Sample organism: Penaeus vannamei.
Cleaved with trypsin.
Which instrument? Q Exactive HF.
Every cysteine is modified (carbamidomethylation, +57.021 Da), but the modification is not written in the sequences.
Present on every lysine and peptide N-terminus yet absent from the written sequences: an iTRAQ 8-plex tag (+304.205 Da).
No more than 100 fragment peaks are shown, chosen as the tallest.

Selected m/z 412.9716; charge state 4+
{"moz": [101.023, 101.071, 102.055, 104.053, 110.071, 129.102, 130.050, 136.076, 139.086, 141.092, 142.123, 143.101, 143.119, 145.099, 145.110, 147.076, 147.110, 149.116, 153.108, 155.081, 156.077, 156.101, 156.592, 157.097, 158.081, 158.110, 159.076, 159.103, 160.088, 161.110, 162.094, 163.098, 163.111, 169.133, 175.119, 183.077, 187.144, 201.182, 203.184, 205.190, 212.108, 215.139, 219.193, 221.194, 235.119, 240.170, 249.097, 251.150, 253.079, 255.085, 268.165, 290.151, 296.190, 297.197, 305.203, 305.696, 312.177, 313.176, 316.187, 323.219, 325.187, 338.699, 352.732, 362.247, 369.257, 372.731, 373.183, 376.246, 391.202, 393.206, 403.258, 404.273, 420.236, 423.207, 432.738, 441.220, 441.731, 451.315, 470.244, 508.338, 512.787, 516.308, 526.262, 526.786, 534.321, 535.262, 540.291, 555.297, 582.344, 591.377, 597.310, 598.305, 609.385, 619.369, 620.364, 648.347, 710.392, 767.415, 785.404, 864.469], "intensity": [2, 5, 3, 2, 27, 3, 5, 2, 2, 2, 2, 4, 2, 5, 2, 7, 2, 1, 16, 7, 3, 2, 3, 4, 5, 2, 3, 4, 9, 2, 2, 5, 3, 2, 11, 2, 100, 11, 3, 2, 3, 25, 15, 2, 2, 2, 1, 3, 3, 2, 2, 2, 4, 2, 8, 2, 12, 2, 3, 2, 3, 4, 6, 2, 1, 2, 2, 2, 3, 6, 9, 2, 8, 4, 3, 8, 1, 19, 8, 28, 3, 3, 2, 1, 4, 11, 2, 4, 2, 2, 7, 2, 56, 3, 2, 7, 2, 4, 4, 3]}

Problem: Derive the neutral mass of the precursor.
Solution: M = (m/z − 1.00728) × 4 = 1647.857 Da.

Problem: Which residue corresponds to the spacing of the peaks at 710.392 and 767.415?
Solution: It works out to 57.023, which fits glycine (G) (residue mass 57.021).

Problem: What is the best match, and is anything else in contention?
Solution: DN[Deamidated]LHPGIGVEHR, probability 99%

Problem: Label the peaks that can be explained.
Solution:
110.071	imm(H)
312.177	y2
535.262	b2
175.119	y1
470.244	b6²⁺
441.220	y3
420.236	b1
648.347	b3
597.310	y5
393.206	b4²⁺
785.404	b4
555.297	b8²⁺
767.415	y7
423.207	y3-H2O
212.108	y3-H2O²⁺
325.187	PGIG internal
102.055	imm(E)
864.469	y8
432.738	y8²⁺
156.592	y2²⁺
620.364	a3
290.151	y5-H2O²⁺
710.392	y6
540.291	y4
268.165	PGI internal
441.731	b5²⁺
526.786	b7²⁺

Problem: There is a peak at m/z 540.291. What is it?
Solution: m/z 540.291 = y4; the last 4 residues (VEHR), charge 1+.